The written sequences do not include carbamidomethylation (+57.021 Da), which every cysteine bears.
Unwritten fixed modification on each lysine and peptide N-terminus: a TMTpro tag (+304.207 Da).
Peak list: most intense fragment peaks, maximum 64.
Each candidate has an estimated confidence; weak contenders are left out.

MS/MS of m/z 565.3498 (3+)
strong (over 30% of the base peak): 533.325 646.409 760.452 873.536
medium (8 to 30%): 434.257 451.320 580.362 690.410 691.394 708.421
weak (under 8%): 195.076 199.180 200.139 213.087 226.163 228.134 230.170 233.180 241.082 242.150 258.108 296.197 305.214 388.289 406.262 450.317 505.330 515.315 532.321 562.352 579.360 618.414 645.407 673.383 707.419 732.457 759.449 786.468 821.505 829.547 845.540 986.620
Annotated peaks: 200.14: int. LN-CO, 226.16: y1(2+), 228.13: int. LN, 242.15: int. LQ, 258.11: int. QE, 305.21: tag ion, 406.26: a1, 434.26: b1, 451.32: y1, 505.33: a2, 515.32: b2-H2O, 533.33: b2, 562.35: y2-H2O, 580.36: y2, 618.41: a3, 646.41: b3, 690.41: y3-H2O, 691.39: y3-NH3, 708.42: y3, 732.46: a4, 760.45: b4, 821.51: y4, 845.54: a5, 873.54: b5, 986.62: b6
Leading candidate: EVLNLLQEK (99%)
Elemental formula: C64[13C]14H134N14[15N]4O22
Matched intensity: 93%
Bond coverage: 8 of 8
Protein's organism: Rattus norvegicus

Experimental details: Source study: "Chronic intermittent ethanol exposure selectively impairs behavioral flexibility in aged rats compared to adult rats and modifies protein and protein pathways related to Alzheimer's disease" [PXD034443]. The specimen is from Rattus norvegicus. Protease used: trypsin. Which instrument? Q Exactive HF.